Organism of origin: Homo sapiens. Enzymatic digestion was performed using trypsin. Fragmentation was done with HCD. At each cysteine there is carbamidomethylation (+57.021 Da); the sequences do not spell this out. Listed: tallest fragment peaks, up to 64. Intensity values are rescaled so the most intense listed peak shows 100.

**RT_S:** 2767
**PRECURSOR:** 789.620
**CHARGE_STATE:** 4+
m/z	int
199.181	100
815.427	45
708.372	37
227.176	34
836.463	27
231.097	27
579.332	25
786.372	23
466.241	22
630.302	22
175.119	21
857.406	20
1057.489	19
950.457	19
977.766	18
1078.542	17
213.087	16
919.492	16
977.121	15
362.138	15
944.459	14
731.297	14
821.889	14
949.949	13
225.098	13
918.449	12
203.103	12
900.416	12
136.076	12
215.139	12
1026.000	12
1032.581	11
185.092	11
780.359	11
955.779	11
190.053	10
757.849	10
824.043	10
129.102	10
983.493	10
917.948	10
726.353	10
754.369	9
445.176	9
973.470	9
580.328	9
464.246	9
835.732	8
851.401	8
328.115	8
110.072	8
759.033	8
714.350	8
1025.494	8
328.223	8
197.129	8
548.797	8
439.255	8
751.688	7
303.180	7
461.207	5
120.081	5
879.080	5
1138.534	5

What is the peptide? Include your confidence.
LLTEMVMSHSQGGAAAGSSEDLM[Oxidation]KELYQR [90%]

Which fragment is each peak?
{"a2": 199.181, "y5": 708.372, "b2": 227.176, "y6": 836.463, "internal TE": 231.097, "y4": 579.332, "y13++": 786.372, "y3": 466.241, "y1": 175.119, "y15++": 857.406, "y20++": 1057.489, "y18++ 13C": 950.457, "internal TE-H2O": 213.087, "y27+++": 977.121, "internal TEM": 362.138, "y14++": 821.889, "y18++": 949.949, "internal SH": 225.098, "y18-CH4SO++ 13C": 918.449, "internal TE-CO": 203.103, "y25+++": 900.416, "immonium Y": 136.076, "internal LT": 215.139, "y20-CH4SO++ 13C": 1026.000, "y8-CH4SO": 1032.581, "y12++": 757.849, "y7": 983.493, "y18-CH4SO++": 917.948, "y13-CH4SO++": 754.369, "immonium H": 110.072, "y11++": 714.350, "y20-CH4SO++": 1025.494, "b3": 328.223, "internal LT-H2O": 197.129, "y8++": 548.797, "b4-H2O": 439.255, "y2": 303.180, "internal TEMV": 461.207}

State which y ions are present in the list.
y1, y2, y3, y4, y5, y6, y7, y8, y11, y12, y13, y14, y15, y18, y20, y25 and y27.

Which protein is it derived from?
ADP-ribosylation factor-binding protein GGA1 (GGA1, Q9UJY5), residues 227 to 255.

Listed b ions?
b2 and b3.

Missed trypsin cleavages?
The peptide has 1, after K24.